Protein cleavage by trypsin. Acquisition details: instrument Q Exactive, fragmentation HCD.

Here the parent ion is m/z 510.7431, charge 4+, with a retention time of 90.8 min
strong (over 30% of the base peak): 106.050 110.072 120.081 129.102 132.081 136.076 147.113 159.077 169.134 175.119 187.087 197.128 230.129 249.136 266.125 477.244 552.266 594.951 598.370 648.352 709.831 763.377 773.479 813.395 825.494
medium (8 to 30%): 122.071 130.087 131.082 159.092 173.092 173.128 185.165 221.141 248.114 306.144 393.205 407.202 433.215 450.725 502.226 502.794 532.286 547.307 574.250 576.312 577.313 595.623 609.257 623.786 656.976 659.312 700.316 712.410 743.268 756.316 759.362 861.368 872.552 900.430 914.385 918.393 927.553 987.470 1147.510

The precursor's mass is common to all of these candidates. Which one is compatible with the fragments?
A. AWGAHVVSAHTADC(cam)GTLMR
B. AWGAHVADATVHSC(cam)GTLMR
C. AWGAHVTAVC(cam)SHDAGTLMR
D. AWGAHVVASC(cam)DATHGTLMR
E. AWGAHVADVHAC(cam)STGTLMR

C, namely AWGAHVTAVC(cam)SHDAGTLMR. Matched b and y ions stand at 7 for A, 7 for B, 16 for C, 7 for D and 7 for E.

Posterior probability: 99%
Matched peaks:
110.07: Imm-H
159.09: Imm-W
175.12: y1
230.13: a2
266.13: internal GAH
450.73: y8++
552.27: y15+++
574.25: y10++
577.31: y5
594.95: y17+++
623.79: y11++
648.35: y6
656.98: y18+++
659.31: y12++
709.83: y13++
759.36: y14++
763.38: y7
900.43: y8
987.47: y9
1147.51: y10